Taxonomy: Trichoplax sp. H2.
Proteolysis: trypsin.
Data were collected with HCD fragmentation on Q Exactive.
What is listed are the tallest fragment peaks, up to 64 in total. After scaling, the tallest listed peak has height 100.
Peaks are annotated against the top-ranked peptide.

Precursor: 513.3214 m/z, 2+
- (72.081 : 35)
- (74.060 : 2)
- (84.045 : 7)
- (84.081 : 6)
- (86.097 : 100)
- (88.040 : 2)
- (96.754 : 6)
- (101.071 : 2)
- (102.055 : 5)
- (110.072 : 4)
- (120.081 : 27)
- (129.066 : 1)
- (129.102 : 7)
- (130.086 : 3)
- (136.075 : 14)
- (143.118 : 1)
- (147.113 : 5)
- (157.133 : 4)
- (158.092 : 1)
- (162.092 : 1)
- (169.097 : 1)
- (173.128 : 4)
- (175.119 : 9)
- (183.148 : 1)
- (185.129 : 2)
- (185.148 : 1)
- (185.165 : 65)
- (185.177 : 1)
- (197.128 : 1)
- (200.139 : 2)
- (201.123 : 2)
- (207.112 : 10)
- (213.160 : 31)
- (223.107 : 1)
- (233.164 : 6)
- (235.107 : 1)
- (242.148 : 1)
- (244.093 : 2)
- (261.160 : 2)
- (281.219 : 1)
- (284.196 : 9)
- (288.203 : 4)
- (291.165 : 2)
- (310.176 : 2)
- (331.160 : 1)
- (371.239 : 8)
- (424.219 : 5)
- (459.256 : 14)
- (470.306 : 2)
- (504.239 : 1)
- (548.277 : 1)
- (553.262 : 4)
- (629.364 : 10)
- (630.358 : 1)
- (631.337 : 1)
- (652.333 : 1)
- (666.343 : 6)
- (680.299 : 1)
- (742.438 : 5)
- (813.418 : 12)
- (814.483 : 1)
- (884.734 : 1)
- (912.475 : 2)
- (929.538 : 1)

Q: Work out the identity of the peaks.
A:
y_1: 147.113
y_3: 291.165
y_5: 459.256
y_7: 629.364
y_8: 742.438
b_2: 213.160
b_3: 284.196
y_1-H2O: 129.102
y_1-NH3: 130.086
a_2: 185.165
int LA-CO: 157.133
int PA: 169.097
int LA: 185.129
int ALG: 242.148
V immonium: 72.081
K-NH3 immonium: 84.081
L/I immonium: 86.097

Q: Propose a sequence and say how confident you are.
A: VLALGLPASGK
Certainty: 99%
Probably co-isolated: IVFLENYK [z=2] - y_2 310.176, y_3 424.219, y_4 553.262, y_5 666.343, y_6 813.418